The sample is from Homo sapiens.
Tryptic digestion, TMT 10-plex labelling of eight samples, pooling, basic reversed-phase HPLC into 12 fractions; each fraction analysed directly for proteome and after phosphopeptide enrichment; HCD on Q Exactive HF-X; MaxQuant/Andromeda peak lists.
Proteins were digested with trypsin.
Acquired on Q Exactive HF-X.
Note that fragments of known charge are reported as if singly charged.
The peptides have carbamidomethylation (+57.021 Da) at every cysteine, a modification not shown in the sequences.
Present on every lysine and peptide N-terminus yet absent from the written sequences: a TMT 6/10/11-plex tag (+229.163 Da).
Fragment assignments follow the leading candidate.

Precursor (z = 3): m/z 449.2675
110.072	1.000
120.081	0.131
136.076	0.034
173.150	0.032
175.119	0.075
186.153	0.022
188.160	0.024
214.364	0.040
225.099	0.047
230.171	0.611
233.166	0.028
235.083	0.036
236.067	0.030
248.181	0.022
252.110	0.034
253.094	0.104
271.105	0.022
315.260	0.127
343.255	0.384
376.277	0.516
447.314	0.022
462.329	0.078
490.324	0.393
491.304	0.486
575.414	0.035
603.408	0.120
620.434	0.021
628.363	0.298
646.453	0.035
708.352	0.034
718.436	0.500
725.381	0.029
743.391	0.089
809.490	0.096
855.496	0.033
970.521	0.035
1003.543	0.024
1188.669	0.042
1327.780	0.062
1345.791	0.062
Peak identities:
y1: 376.277
y2: 491.304
y3: 628.363
y4: 743.391
y6: 1003.543
b1: 343.255
b2: 490.324
b3: 603.408
b4: 718.436
b5: 855.496
b6: 970.521
y4-H2O: 725.381
a1: 315.260
a2: 462.329
a3: 575.414
p: 1345.791
DH-CO internal: 225.099
DH internal: 253.094
imm(H): 110.072
imm(F): 120.081
cleaved tag: 230.171
Candidate: LFLDHDK
Confidence: 0.99
Modifications: only the fixed ones | Chemical formula: C57[13C]8H102N12[15N]2O16 | Precursor error: -0.0 ppm | Backbone bonds with an ion: 6 of 6 | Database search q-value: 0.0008 | From protein: Retinoblastoma-associated protein (RB1, P06400) | Protein positions: 335-341 | Taxon: Homo sapiens | Residues the ladder does not order: none